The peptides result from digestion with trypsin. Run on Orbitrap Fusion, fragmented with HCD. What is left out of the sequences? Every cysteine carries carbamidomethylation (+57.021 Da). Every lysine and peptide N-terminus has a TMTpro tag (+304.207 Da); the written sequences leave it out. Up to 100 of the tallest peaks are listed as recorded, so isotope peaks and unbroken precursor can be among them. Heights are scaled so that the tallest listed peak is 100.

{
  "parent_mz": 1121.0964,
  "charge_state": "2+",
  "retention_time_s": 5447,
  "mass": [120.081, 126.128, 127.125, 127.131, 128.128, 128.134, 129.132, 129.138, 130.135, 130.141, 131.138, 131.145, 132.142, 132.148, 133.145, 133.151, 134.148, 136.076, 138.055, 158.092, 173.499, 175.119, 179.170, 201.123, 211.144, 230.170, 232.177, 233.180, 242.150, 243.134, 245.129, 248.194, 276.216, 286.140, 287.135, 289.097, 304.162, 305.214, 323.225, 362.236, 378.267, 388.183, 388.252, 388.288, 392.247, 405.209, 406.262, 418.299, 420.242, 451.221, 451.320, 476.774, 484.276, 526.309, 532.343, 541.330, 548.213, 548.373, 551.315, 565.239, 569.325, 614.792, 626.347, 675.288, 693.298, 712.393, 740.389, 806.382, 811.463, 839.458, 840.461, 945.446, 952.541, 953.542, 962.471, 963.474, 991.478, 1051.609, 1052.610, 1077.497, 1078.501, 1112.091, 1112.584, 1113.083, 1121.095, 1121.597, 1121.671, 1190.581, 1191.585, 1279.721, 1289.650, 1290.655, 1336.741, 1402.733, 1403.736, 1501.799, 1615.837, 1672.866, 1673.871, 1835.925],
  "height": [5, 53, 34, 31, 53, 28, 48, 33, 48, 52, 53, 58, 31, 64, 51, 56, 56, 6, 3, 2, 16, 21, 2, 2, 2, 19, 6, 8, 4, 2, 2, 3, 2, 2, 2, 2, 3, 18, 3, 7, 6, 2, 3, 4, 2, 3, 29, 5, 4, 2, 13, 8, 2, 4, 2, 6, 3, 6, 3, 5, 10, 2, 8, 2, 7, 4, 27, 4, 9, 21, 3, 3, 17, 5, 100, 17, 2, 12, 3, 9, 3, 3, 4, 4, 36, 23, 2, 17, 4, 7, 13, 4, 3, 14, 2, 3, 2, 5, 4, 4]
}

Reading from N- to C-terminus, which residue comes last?
That is arginine (R).

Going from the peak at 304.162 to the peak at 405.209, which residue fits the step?
Subtraction gives 101.047, which matches the residue mass of threonine (T) (101.048).

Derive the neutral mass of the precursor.
2240.178 Da, where the mass equals 2 times (m/z − 1.00728).

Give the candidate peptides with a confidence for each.
TYGNVLVLDGVIQCTER - near certain, 99%

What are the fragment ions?
126.128: reporter ion, 127.125: reporter ion, 127.131: reporter ion, 128.128: reporter ion, 128.134: reporter ion, 129.132: reporter ion, 129.138: reporter ion, 130.135: reporter ion, 130.141: reporter ion, 131.138: reporter ion, 131.145: reporter ion, 132.142: reporter ion, 132.148: reporter ion, 133.145: reporter ion, 133.151: reporter ion, 134.148: reporter ion, 136.076: imm Y, 158.092: y1-17, 175.119: y1, 242.150: int(IQ), 286.140: int(LDG), 287.135: y2-17, 289.097: int(QC), 304.162: y2, 305.214: tag ion, 378.267: a1, 388.183: y3-17, 405.209: y3, 406.262: b1, 541.330: a2, 548.213: y4-17, 551.315: b2-18, 565.239: y4, 569.325: b2, 626.347: b3, 675.288: y5-18, 693.298: y5, 712.393: a4, 740.389: b4, 806.382: y6, 811.463: a5, 839.458: b5, 840.461: b5 13C, 945.446: y8-17, 952.541: b6, 953.542: b6 13C, 962.471: y8, 963.474: y8 13C, 1051.609: b7, 1052.610: b7 13C, 1077.497: y9, 1078.501: y9 13C, 1112.091: precursor-18^2, 1112.584: precursor-18^2 13C, 1113.083: precursor-18^2 13C2, 1121.095: precursor^2, 1121.597: precursor^2 13C, 1190.581: y10, 1191.585: y10 13C, 1279.721: b9, 1289.650: y11, 1290.655: y11 13C, 1336.741: b10, 1402.733: y12, 1403.736: y12 13C, 1501.799: y13, 1615.837: y14, 1672.866: y15, 1673.871: y15 13C, 1835.925: y16